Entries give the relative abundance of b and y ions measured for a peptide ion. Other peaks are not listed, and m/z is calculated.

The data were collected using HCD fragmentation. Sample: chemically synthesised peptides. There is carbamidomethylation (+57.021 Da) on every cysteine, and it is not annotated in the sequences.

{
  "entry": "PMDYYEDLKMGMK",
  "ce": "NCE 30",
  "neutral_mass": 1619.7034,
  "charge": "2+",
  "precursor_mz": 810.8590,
  "mz": [147.113, 229.101, 335.175, 344.127, 466.215, 507.191, 557.767, 594.310, 639.299, 670.254, 696.812, 707.394, 762.333, 799.297, 822.421, 914.324, 951.464, 1114.527, 1155.503, 1277.590, 1286.543, 1392.617, 1523.658],
  "intensity": [220, 380, 210, 1000, 370, 290, 40, 220, 50, 50, 230, 300, 330, 70, 330, 150, 520, 600, 40, 360, 60, 770, 230],
  "label": ["y1", "b2", "y3", "b3", "y4", "b4", "y9^2", "y5", "y10^2", "b5", "y11^2", "y6", "y12^2", "b6", "y7", "b7", "y8", "y9", "b9", "y10", "b10", "y11", "y12"]
}

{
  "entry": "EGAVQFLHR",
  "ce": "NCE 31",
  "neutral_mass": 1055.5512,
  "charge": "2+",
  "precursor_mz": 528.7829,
  "mz": [175.119, 187.071, 258.108, 312.178, 350.698, 357.177, 400.232, 425.262, 435.751, 464.262, 485.235, 572.330, 632.304, 700.389, 799.457, 870.494, 882.447, 927.516],
  "intensity": [280, 130, 340, 350, 90, 60, 170, 300, 100, 150, 20, 720, 20, 1000, 260, 90, 50, 50],
  "label": ["y1", "b2", "b3", "y2", "y5^2", "b4", "y6^2", "y3", "y7^2", "y8^2", "b5", "y4", "b6", "y5", "y6", "y7", "b8", "y8"]
}

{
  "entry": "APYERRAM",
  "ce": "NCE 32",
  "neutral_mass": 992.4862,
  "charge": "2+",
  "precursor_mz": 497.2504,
  "mz": [150.058, 169.097, 267.152, 332.160, 377.197, 387.206, 413.205, 422.725, 461.203, 461.732, 533.298, 617.304, 825.404],
  "intensity": [231, 539, 692, 154, 231, 615, 154, 308, 308, 1000, 385, 77, 154],
  "label": ["y1", "b2", "y4^2", "b3", "y3", "b6^2", "y6^2", "b7^2", "b4", "y7^2", "y4", "b5", "y6"]
}